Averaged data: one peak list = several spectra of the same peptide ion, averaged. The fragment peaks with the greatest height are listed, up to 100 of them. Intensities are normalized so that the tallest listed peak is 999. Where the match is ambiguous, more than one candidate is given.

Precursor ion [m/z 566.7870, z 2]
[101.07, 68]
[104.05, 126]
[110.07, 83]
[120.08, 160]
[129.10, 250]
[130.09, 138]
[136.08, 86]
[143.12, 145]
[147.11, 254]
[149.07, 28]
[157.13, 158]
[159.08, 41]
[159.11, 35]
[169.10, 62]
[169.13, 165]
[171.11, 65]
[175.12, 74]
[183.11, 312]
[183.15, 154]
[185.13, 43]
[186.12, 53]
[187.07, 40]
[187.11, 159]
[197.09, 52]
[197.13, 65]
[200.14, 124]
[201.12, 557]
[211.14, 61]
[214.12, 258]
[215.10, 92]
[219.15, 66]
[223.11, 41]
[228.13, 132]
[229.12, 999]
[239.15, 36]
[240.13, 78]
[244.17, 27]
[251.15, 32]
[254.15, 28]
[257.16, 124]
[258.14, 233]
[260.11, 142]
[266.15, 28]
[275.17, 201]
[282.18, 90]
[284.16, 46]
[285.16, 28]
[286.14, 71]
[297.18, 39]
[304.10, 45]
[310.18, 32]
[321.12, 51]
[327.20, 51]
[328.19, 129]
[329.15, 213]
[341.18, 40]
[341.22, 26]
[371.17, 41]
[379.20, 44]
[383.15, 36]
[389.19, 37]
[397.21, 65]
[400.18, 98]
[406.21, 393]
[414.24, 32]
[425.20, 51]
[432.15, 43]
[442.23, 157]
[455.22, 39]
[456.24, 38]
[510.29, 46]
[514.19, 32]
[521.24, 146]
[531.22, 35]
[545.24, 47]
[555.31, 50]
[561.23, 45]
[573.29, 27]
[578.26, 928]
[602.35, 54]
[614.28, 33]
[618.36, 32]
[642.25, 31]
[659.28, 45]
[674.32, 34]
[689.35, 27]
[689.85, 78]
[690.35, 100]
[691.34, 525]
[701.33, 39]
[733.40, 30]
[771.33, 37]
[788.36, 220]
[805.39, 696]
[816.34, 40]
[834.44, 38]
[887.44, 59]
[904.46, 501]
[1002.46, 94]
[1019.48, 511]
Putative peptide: IDVNLGDMQK [99%]
Monoisotopic mass: 1131.5594 Da
Protein match: Universal stress protein A (uspA, P0AED0)
Protein's organism: Escherichia coli
Order taken from the database: none
What each peak is: 147.11 -> y1, 275.17 -> y2, 406.21 -> y3, 521.24 -> y4, 578.26 -> y5, 691.34 -> y6, 805.39 -> y7, 904.46 -> y8, 1019.48 -> y9, 229.12 -> b2, 328.19 -> b3, 442.23 -> b4, 555.31 -> b5, 129.10 -> y1-H2O, 130.09 -> y1-NH3, 257.16 -> y2-H2O, 258.14 -> y2-NH3, 389.19 -> y3-NH3, 561.23 -> y5-NH3, 674.32 -> y6-NH3, 788.36 -> y7-NH3, 1002.46 -> y9-NH3, 310.18 -> b3-H2O, 425.20 -> b4-NH3, 201.12 -> a2, 414.24 -> a4, 143.12 -> int. LG-CO, 171.11 -> int. LG, 186.12 -> int. VN-CO, 187.11 -> int. DV-CO, 200.14 -> int. NL-CO, 214.12 -> int. VN, 215.10 -> int. DV, 228.13 -> int. NL, 260.11 -> int. MQ, 285.16 -> int. NLG, 286.14 -> int. LGD, 304.10 -> int. GDM, 327.20 -> int. VNL, 329.15 -> int. DVN, 400.18 -> int. NLGD, 432.15 -> int. GDMQ, 101.07 -> Imm-Q, 104.05 -> Imm-M

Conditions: The origin of the sample is Escherichia coli. The method of fragmentation was HCD.